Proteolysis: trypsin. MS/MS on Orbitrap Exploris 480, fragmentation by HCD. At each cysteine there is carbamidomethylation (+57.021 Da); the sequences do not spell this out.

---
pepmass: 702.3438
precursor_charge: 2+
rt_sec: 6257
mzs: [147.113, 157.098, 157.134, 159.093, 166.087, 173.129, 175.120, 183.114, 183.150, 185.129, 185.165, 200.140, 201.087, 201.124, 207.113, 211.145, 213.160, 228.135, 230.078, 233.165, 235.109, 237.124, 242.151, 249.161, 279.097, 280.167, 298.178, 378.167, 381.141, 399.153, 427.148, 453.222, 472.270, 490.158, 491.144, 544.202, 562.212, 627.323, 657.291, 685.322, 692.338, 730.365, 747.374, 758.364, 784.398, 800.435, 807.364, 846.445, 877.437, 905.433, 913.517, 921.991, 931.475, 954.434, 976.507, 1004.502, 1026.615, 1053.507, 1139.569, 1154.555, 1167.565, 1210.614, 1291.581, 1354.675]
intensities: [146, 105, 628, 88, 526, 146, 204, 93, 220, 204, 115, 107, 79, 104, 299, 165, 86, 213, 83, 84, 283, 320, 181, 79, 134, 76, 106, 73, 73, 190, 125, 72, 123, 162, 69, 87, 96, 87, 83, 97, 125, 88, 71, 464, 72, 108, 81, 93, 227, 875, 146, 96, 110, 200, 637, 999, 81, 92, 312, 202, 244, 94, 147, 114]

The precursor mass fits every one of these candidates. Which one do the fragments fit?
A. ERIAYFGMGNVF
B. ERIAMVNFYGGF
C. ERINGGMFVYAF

ERINGGMFVYAF (C). For the b and y ions, the match counts are 1 for A, 1 for B and 8 for C.

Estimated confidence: 0.98
Ions assigned:
1004.502,b9
905.433,b8
976.507,a9
166.087,y1
758.364,b7
237.124,y2
1139.569,a10
1167.565,b10
877.437,a8
730.365,a7
627.323,b6
453.222,b8^2+